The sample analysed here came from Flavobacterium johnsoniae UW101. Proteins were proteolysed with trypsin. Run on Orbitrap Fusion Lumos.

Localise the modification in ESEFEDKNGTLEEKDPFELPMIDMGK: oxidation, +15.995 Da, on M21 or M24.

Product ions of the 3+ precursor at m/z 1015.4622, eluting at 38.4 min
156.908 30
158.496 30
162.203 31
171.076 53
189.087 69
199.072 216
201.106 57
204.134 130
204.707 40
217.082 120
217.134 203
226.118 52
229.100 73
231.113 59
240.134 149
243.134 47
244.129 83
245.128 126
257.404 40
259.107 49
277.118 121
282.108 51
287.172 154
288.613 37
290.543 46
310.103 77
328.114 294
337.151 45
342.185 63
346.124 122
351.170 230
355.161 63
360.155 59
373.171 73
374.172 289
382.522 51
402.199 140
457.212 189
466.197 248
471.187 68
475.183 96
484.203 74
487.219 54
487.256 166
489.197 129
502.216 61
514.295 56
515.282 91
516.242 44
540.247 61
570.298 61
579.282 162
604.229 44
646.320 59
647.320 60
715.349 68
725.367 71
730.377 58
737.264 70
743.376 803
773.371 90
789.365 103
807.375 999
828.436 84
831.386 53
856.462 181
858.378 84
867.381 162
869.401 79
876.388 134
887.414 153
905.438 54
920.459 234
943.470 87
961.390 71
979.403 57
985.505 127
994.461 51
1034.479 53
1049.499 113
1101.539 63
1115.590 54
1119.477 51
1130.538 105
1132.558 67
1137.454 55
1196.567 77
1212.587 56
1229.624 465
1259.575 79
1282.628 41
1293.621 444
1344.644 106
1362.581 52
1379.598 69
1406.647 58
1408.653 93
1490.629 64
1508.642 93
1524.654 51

Site assignment: M24 (ESEFEDKNGTLEEKDPFELPMIDM(ox)GK). The modification must be on M24, not on M21, to fit y3 at 351.170, y4 at 466.197 and y5 at 579.282.

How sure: 0.99
Annotation: 189.087: a2; 199.072: b2-H2O; 201.106: internal PM-CO; 204.134: y2; 217.082: b2; 217.134: internal PF-CO; 229.100: internal PM; 243.134: internal LE; 244.129: internal DK; 245.128: internal PF; 259.107: internal EF-H2O; 277.118: internal EF; 287.172: y3-CH4SO; 328.114: b3-H2O; 342.185: internal LPM; 346.124: b3; 351.170: y3; 355.161: internal EDK-H2O; 360.155: internal DPF; 373.171: internal EDK; 374.172: internal PFE; 402.199: y4-CH4SO; 457.212: internal PMID; 466.197: y4; 475.183: b4-H2O; 487.219: internal EDKN; 487.256: internal PFEL; 489.197: internal DPFE; 502.216: internal EEKD; 515.282: y5-CH4SO; 579.282: y5; 604.229: b5-H2O; 646.320: y6-CH4SO; 647.320: y11²⁺; 715.349: internal PFELPM; 737.264: b6; 743.376: y7-CH4SO; 789.365: y7-H2O; 807.375: y7; 856.462: y8-CH4SO; 867.381: b15-H2O²⁺; 876.388: b15²⁺; 920.459: y8; 961.390: b8-H2O; 979.403: b8; 985.505: y9-CH4SO; 1049.499: y9; 1196.567: y10; 1229.624: y11-CH4SO; 1293.621: y11; 1344.644: y12-CH4SO; 1362.581: b12-NH3; 1379.598: b12; 1408.653: y12; 1490.629: b13-H2O; 1508.642: b13